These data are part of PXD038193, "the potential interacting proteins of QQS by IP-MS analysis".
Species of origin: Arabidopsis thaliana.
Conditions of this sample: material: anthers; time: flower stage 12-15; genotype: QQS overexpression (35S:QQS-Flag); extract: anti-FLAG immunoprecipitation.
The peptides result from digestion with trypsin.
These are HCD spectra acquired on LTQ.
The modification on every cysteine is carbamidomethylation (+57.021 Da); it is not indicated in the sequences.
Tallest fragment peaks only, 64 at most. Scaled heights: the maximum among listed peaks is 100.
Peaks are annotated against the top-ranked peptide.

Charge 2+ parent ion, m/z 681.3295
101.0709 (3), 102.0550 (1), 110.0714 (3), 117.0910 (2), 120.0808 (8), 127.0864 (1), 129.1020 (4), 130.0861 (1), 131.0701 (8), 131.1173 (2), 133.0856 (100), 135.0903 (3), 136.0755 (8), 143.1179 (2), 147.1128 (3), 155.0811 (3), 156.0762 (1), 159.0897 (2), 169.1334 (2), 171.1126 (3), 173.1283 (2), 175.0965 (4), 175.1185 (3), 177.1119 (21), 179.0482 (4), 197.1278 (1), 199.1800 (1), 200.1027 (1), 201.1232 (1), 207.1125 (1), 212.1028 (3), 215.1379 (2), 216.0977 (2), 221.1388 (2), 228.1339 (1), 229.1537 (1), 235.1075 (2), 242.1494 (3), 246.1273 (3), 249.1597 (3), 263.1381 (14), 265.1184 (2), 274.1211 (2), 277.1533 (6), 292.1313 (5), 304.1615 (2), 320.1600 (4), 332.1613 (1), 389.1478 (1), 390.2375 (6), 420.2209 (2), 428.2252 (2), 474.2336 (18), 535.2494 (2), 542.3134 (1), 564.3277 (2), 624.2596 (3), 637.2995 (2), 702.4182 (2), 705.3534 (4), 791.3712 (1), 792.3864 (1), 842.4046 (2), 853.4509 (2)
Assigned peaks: y2 = 263.1381 | y3 = 320.1600 | y5 = 474.2336 | y6 = 637.2995 | b2 = 171.1126 | b3 = 242.1494 | a2 = 143.1179 | int PGG = 212.1028 | int AGS = 216.0977 | int PAY = 332.1613 | imm. F = 120.0808 | imm. Y = 136.0755
Peptide call: GLAGSGNPAYPGGPF
Est. probability: 0.65
Runners-up: other (0.35)